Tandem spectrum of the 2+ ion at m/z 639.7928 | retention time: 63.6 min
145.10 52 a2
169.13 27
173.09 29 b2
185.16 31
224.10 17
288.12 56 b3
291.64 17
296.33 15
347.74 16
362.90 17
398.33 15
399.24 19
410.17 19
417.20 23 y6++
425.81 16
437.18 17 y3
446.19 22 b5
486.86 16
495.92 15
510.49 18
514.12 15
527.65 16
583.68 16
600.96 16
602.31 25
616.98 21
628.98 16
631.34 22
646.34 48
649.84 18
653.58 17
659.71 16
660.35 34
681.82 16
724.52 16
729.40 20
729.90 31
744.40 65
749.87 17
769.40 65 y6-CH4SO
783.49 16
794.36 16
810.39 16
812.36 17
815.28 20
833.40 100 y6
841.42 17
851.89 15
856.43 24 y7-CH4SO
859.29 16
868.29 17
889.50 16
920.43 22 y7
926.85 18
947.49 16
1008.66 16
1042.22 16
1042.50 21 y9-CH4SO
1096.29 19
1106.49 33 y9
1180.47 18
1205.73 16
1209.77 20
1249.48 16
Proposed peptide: TADASPWLDM(+15.99)R
Confidence: 99%
Mass error: +0.0 ppm
Intensity explained: 31%
Bond coverage: 5 of 10
Organism: Chlamydomonas reinhardtii
Precursor neutral mass: 1277.571 Da
Order not shown by the fragments: T1-A2, P6-L8, D9-R11

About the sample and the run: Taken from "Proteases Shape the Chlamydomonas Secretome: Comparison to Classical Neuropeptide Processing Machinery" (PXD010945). The biological material was derived from Chlamydomonas reinhardtii. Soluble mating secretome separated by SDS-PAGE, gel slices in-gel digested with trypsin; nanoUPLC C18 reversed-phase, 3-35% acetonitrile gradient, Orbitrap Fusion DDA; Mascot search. The sample: material: soluble secretome of mating gametes; extract: SDS-PAGE gel slice, tryptic digest. Protease: trypsin. Data acquired on Orbitrap Fusion.